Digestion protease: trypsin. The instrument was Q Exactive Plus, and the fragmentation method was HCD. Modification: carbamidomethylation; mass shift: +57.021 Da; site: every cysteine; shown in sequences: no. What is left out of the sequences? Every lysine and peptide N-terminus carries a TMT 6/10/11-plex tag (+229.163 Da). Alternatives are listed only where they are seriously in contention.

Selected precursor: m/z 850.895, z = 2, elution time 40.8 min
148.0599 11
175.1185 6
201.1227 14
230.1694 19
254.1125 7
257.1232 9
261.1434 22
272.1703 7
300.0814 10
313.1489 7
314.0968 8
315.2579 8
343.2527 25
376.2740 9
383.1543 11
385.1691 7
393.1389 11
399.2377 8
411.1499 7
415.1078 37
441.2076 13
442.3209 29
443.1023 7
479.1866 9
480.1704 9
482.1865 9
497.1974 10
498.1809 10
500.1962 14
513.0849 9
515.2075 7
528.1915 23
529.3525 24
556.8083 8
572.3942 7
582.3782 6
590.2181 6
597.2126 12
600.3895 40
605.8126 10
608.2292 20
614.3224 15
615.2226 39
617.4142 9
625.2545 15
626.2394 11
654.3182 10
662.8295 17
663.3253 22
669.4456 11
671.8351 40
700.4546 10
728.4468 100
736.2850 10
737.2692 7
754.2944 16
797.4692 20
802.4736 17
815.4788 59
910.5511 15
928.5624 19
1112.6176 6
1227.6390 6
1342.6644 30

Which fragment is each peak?
148.0599 is y1; 261.1434 is y2; 343.2527 is b1; 442.3209 is b2; 529.3525 is b3; 600.3895 is b4; 728.4468 is b5; 815.4788 is b6; 928.5624 is b7; 582.3782 is b4-18; 797.4692 is b6-18; 910.5511 is b7-18; 1112.6176 is b9-98; 1227.6390 is b10-98; 1342.6644 is b11-98; 315.2579 is a1; 572.3942 is a4; 700.4546 is a5; 201.1227 is internal SI; 513.0849 is internal S[Phospho]DDD; 230.1694 is cleaved tag

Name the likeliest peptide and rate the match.
IVSAQSIS[Phospho]DDDIE
Confidence: very strong

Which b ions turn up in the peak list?
b1, b2, b3, b4, b5, b6 and b7.

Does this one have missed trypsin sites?
Count: 0.

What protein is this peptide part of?
Mitochondrial import receptor subunit TOM20 homolog B (tomm20b, Q6DH66), residues 134 to 146.